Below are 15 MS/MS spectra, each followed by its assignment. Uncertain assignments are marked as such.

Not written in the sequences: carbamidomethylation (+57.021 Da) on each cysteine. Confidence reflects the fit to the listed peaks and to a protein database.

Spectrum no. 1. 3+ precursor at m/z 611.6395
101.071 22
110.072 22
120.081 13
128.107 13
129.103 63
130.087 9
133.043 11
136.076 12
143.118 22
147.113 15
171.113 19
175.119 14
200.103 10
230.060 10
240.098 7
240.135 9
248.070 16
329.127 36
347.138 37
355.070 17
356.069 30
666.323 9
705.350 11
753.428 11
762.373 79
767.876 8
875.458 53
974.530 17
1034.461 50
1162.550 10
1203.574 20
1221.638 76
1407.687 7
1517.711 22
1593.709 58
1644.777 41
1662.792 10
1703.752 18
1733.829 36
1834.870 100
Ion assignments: y1 147.113, y8 1034.461, y9 1162.550, y12^2 767.876, y13 1662.792, y14 1733.829, b2 171.113, y1-H2O 129.103, y1-NH3 130.087, y12-NH3 1517.711, y13-H2O 1644.777, a2 143.118, Q immonium 101.071, H immonium 110.072, Y immonium 136.076
Sequence: VAQQMLKPEEHMYTK (very likely, 90%)
Molecular formula: C80H129N21O24S2; Theoretical neutral mass: 1831.8961 Da; Error: +0.3 ppm; Species: Gallus gallus; Residues the ladder does not order: Q4-L6, P8-T14

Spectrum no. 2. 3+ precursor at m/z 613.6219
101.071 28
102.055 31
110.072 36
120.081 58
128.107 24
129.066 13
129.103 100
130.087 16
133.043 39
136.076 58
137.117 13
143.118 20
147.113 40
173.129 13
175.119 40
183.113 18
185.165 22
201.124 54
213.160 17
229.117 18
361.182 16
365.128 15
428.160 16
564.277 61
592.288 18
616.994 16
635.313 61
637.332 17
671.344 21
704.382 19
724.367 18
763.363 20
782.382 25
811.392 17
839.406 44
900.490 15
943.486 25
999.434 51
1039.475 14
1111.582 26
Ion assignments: y1 147.113, y7 763.363, y1-H2O 129.103, y1-NH3 130.087, b2-NH3 183.113, precursor-CH4SO^3 592.288, E immonium 102.055
Sequence: KADM[Oxidation]DELEKEMGAVEK (toss-up, 55%); else KADMDELEKEM[Oxidation]GAVEK (long shot, 5%)
Localization is not certain.

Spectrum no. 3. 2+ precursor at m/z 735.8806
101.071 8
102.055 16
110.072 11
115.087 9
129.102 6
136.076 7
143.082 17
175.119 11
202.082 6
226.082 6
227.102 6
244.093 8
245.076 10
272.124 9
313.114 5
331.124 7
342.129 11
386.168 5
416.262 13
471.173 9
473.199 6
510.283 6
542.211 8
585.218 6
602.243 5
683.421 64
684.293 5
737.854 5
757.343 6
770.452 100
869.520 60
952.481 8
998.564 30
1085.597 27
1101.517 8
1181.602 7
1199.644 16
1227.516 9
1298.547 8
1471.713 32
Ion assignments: y1 175.119, y3 416.262, y6 683.421, y7 770.452, y8 869.520, y9 998.564, y10 1085.597, y11 1199.644, b2 143.082, b3 272.124, b4 386.168, b5 473.199, b6 602.243, b6-NH3 585.218, a2 115.087, int. NS 202.082, int. EN-H2O 226.082, int. EN 244.093, int. ENS-H2O 313.114, int. ENS 331.124, Q immonium 101.071, E immonium 102.055
Sequence: AAENSEVSPAVQLR (near certain, 99%)
Molecular formula: C61H103N19O23; Theoretical neutral mass: 1469.7474 Da; Error: -0.5 ppm; Residues the ladder does not order: P9-V11, Q12-L13

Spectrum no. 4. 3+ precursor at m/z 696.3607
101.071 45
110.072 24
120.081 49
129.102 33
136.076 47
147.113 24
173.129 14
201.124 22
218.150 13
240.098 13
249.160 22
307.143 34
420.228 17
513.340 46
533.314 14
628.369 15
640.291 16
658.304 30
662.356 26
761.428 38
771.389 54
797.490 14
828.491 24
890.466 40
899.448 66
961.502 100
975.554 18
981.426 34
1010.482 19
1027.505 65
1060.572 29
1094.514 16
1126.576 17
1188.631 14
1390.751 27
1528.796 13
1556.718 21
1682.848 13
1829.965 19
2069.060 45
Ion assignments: y1 147.113, y2 307.143, y3 420.228, y4 533.314, y5 662.356, y6 761.428, y7 890.466, y8 961.502, y9 1060.572, y10 1188.631, b6 658.304, b7 771.389, b8 899.448, b9 1027.505, b10 1126.576, y1-H2O 129.102, b6-H2O 640.291, b9-NH3 1010.482, Q immonium 101.071
Sequence: SPKDETLQQVAEVELLCK (near certain, 99%)
Molecular formula: C89H151N23O32S; Theoretical neutral mass: 2086.0616 Da; Error: -0.6 ppm; Species: Gallus gallus; Residues the ladder does not order: S1-T6

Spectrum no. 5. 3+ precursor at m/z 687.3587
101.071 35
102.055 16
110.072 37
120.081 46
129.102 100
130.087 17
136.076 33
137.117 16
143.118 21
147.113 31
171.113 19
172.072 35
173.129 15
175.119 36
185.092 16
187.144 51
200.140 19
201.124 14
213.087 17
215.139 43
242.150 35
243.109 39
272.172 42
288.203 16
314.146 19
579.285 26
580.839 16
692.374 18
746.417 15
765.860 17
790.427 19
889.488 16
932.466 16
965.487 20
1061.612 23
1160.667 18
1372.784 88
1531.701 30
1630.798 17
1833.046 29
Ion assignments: y1 175.119, y5 579.285, y6 692.374, y8 965.487, y14 1630.798, b2 201.124, a2 173.129, Y immonium 136.076
Sequence: LSTKPPPNM[Oxidation]ICLLGPSYR (very likely, 90%)
Molecular formula: C91H150N24O26S2; Theoretical neutral mass: 2059.0595 Da; Error: -2.5 ppm; Species: Gallus gallus; Residues the ladder does not order: L1-S2, T3-K4, P5-I10, C11-L12, G14-Y17

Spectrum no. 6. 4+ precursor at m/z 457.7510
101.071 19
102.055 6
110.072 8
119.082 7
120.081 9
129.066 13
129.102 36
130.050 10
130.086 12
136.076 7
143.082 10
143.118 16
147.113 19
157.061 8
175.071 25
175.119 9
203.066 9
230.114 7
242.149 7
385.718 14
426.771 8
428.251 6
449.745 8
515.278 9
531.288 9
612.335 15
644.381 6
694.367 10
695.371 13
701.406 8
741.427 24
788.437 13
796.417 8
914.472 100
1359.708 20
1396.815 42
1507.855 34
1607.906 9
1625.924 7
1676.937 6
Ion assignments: y1 147.113, y7^2 426.771, y12 1396.815, y14 1625.924, b2 203.066, y1-H2O 129.102, y1-NH3 130.086, y13-NH3 1507.855, y14-H2O 1607.906, a2 175.071, Q immonium 101.071, H immonium 110.072
Sequence: DSTQSTIKDDKVHLLK (very likely, 90%)
Molecular formula: C78H134N22O28; Theoretical neutral mass: 1826.9738 Da; Error: +0.6 ppm; Species: Gallus gallus; Residues the ladder does not order: D1-S2, T3-Q4, S5-D9, D10-L15

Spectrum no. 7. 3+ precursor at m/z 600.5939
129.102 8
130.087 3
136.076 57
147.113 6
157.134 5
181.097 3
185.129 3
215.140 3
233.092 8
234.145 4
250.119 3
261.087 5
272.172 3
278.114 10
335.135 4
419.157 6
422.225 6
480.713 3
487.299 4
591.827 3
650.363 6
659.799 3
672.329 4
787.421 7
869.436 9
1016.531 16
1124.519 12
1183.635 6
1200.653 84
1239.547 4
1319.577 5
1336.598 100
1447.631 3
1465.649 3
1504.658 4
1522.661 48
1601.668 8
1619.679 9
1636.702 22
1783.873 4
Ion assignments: y1 147.113, y2 234.145, y4 422.225, y10 1124.519, y11 1239.547, y12 1336.598, y13 1465.649, y14 1522.661, y15 1636.702, b2 278.114, b3 335.135, y1-H2O 129.102, y1-NH3 130.087, y12-NH3 1319.577, y12-H2O^2 659.799, y13-H2O 1447.631, y14-H2O 1504.658, y15-NH3 1619.679, b2-NH3 261.087, a2 250.119, Y immonium 136.076
Sequence: YNGEPDSTERNDTSSK (near certain, 99%)
Molecular formula: C71H110N22O33; Theoretical neutral mass: 1798.7606 Da; Error: -0.4 ppm; Residues the ladder does not order: S7-D12, T13-S14

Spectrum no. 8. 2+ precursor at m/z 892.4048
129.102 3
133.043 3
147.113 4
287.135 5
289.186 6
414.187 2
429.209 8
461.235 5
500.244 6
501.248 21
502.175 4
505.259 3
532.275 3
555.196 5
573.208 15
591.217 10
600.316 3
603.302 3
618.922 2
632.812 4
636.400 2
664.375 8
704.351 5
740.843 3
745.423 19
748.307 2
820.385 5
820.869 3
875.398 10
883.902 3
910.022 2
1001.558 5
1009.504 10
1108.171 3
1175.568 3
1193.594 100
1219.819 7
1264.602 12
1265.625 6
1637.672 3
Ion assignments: y1 147.113, y3 289.186, y5 461.235, y6 532.275, y7 603.302, y8 704.351, y11 1009.504, y11^2 505.259, y13 1193.594, y14^2 632.812, y18^2 820.385, b7 591.217, b17^2 748.307, b19 1637.672, y1-H2O 129.102, y13-H2O 1175.568, b6-H2O 502.175, b7-H2O 573.208, precursor-NH3^2 883.902, int. GSAA 287.135, C(cam) immonium 133.043
Sequence: GSCGSAAPSPAHTAAGDAAK (near certain, 99%)
Molecular formula: C71H114N24O28S; Theoretical neutral mass: 1782.7955 Da; Error: -0.3 ppm; Residues the ladder does not order: G1-S2, C3-A6, P8-S9, P10-H12, G16-D17

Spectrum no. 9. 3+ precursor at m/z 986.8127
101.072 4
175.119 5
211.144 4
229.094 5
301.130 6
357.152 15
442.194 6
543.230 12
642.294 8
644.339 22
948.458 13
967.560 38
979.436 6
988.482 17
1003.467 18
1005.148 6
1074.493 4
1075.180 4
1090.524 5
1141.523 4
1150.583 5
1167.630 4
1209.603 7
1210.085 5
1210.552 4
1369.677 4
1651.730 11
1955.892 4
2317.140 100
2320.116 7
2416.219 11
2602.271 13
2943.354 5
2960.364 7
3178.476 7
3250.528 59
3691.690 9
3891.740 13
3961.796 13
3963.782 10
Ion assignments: y1 175.119, y8 948.458, y18^2 1003.467, y21 2317.140, y22 2416.219, y23 2602.271, b2 229.094, b3 357.152, b4 543.230, b5 642.294, Q immonium 101.072
Sequence: NNQWVPTLPNSSHHLDAVPCSTTINR (very likely, 90%)
Molecular formula: C126H196N40O41S; Theoretical neutral mass: 2957.4202 Da; Error: -1.3 ppm; Residues the ladder does not order: P6-L8, P9-V18, P19-N25

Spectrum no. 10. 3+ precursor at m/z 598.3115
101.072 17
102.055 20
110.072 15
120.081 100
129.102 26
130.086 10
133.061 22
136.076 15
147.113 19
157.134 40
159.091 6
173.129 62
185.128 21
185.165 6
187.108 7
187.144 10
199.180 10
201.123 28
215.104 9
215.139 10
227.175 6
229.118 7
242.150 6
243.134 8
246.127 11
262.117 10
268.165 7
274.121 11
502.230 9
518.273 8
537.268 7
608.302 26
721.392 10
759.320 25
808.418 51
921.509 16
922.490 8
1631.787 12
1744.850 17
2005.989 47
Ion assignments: y1 147.113, y4 537.268, y5 608.302, y6 721.392, y7 808.418, y8 921.509, b2 274.121, b4 502.230, b6 759.320, y1-H2O 129.102, y1-NH3 130.086, a2 246.127, Q immonium 101.072, E immonium 102.055, F immonium 120.081
Sequence: CLIDQELLSLANFEK (near certain, 99%)
Molecular formula: C79H129N19O26S; Theoretical neutral mass: 1791.9077 Da; Error: +2.8 ppm; Species: Gallus gallus; Residues the ladder does not order: C1-L2, I3-D4, Q5-E6, N12-E14

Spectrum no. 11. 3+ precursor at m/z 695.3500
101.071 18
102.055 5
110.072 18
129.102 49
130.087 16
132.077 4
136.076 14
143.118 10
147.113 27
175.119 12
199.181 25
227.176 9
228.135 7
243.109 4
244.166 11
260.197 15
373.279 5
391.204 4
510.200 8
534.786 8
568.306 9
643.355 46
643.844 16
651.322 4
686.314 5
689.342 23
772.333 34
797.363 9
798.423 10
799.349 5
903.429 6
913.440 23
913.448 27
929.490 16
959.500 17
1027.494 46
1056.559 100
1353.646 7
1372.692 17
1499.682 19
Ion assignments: y1 147.113, y2 260.197, y3 373.279, y8 959.500, y9 1056.559, b7 798.423, b8 913.448, y1-H2O 129.102, y1-NH3 130.087, b7-NH3^2 391.204, precursor-H2O^3 689.342, Q immonium 101.071, E immonium 102.055
Sequence: RKAQQADDDPDDNEIIIK (very likely, 90%)
Molecular formula: C86H142N26O34; Theoretical neutral mass: 2083.0182 Da; Error: +4.8 ppm; Species: Gallus gallus; Residues the ladder does not order: R1-D7, D11-I15

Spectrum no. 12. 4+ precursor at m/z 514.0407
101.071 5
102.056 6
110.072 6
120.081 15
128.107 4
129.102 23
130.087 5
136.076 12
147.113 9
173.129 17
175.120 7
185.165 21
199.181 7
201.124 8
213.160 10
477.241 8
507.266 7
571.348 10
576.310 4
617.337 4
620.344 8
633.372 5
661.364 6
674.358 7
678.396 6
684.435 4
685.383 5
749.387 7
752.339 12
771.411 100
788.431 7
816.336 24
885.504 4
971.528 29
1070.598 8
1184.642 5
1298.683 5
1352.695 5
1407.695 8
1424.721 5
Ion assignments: y1 147.113, y5 617.337, y6 674.358, y7 771.411, y9 971.528, y10 1070.598, y11 1184.642, y12 1298.683, b5 571.348, b6 684.435, y1-H2O 129.102, y1-NH3 130.087, y13-NH3 1352.695, int. SL-CO 173.129, int. SL 201.124, Q immonium 101.071, E immonium 102.056
Sequence: LKSELIANNVSLPGGEQRK (near certain, 99%)
Molecular formula: C88H153N27O29; Theoretical neutral mass: 2052.1328 Da; Error: +0.5 ppm; Residues the ladder does not order: L1-L5, S11-L12, G15-R18

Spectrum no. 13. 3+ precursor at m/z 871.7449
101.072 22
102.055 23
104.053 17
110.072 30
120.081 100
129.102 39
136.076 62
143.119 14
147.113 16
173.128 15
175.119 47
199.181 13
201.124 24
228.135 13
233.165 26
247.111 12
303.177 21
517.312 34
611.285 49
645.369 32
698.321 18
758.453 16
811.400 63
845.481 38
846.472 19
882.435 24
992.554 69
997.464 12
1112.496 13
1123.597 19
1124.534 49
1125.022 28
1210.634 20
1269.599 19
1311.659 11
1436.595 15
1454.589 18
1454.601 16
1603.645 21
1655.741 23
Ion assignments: y1 175.119, y2 303.177, y4 517.312, y5 645.369, y6 758.453, y7 845.481, y8 992.554, y9 1123.597, y10 1210.634, y11 1311.659, b6-H2O 611.285, b7-H2O 698.321, b8-H2O 811.400, b9-H2O 882.435, b10-H2O 997.464, b11-H2O 1112.496, b16-H2O 1603.645, int. SI-CO 173.128, int. SI 201.124, Q immonium 101.072, M immonium 104.053, F immonium 120.081
Sequence: M[Oxidation]DLPGVSIADDGDTSMFSLQTIQR (very likely, 85%)
Molecular formula: C109H177N29O41S2; Theoretical neutral mass: 2612.2098 Da; Error: +1.2 ppm; Species: Gallus gallus; Residues the ladder does not order: M1-D13, T21-I22

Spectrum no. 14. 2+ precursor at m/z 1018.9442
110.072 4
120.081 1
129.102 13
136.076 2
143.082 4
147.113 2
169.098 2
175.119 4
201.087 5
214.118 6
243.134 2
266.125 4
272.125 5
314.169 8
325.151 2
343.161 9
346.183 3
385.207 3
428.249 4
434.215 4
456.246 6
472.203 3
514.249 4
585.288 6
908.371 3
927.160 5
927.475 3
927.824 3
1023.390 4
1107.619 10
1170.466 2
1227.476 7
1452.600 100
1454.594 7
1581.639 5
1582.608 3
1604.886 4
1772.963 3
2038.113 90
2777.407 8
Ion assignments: y1 175.119, y4 346.183, y8 908.371, y9 1023.390, y10 1170.466, y13 1452.600, y14 1581.639, b2 143.082, b3 214.118, b4 343.161, b5 456.246, b6 585.288, b4-H2O 325.151, a5 428.249, int. AE 201.087, int. EL 243.134, int. AAE 272.125, int. AEL 314.169, int. AAEL 385.207, F immonium 120.081
Sequence: AAAELEPQGFDCECLGGGR (near certain, 99%)
Molecular formula: C83H129N25O31S2; Theoretical neutral mass: 2035.8728 Da; Error: +0.5 ppm; Species: Gallus gallus; Residues the ladder does not order: P7-G9, C12-L15

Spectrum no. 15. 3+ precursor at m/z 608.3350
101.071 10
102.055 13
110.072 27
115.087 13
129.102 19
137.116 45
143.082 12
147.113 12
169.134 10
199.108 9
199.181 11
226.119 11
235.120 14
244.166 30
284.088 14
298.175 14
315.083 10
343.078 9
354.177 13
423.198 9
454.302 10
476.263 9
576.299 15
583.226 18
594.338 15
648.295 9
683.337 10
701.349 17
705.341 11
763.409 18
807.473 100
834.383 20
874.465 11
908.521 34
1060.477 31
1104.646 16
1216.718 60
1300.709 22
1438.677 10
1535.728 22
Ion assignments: y1 147.113, y2 244.166, y4 454.302, y7 807.473, y8 908.521, y10 1104.646, b2 143.082, y1-H2O 129.102, y11-H2O^2 594.338, b3-H2O 226.119, b8-H2O 701.349, a2 115.087, int. TPV 298.175, int. PQQ 354.177, Q immonium 101.071
Sequence: AATTTTATPVTPQQPIPK (very likely, 90%)
Molecular formula: C80H135N21O27; Theoretical neutral mass: 1821.9836 Da; Error: -0.3 ppm; Species: Gallus gallus; Residues the ladder does not order: T3-T8, P9-V10, P12-Q14, P15-I16

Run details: This one is from Gallus gallus. Digest: trypsin. The experiment used LTQ Orbitrap Velos as its mass spectrometer.